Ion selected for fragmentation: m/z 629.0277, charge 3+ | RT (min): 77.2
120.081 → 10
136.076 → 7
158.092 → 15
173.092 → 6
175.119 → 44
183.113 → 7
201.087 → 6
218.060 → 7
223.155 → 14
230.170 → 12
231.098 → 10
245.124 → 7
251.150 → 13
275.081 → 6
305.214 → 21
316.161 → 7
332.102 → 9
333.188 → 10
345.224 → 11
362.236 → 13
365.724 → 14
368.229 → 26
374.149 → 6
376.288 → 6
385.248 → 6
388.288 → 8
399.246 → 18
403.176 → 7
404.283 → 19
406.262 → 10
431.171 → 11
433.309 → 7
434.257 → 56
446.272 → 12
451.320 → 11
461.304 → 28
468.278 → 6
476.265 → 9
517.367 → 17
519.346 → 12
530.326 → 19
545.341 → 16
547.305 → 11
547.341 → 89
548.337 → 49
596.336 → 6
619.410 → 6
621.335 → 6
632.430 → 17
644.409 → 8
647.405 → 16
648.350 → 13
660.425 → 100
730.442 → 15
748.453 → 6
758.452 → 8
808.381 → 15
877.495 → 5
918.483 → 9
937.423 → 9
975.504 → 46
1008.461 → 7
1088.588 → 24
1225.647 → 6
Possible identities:
#1 [TMTpro]-ELLHLGC[Carbamidomethyl]NVVIASR (0.99)
Modified residues: a TMTpro tag on the N-terminus and carbamidomethylation on C7
Formula: C76[13C]7H142N22[15N]2O23S
Mass error: +1.9 ppm
Explained intensity: 59%
Bonds covered: 12 of 13
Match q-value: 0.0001
From protein: Peroxisomal trans-2-enoyl-CoA reductase (Pecr, Q9WVK3)
Residues: 37-50
Precursor neutral mass: 1884.061 Da
Order not shown by the fragments: A12-S13
Fragment assignments: 660.425 b3, 547.341 b2, 434.257 b1, 975.504 y9, 175.119 y1, 1088.588 y10, 305.214 tag ion, 399.246 b4 2+, 632.430 a3, 545.341 y5, 158.092 y1-NH3, 223.155 internal-LH-CO, 251.150 internal-LH, 519.346 a2, 446.272 y4, 431.171 internal-GC[Carbamidomethyl]NV, 406.262 a1, 333.188 y3, 918.483 y8, 332.102 internal-GC[Carbamidomethyl]N, 758.452 y7, 644.409 y6, 316.161 y3-NH3, 218.060 internal-GC[Carbamidomethyl], 245.124 y2-NH3, 374.149 internal-C[Carbamidomethyl]NV, 1225.647 y11, 621.335 b8 2+, 275.081 internal-C[Carbamidomethyl]N

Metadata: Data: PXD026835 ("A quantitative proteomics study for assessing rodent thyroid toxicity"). Source organism: Rattus norvegicus. Sample conditions: strain: Wistar (RjHan:WI), male; material: liver; fraction: 2. Enzyme used for proteolysis: trypsin. Spectra were acquired by HCD fragmentation; the instrument was Q Exactive HF.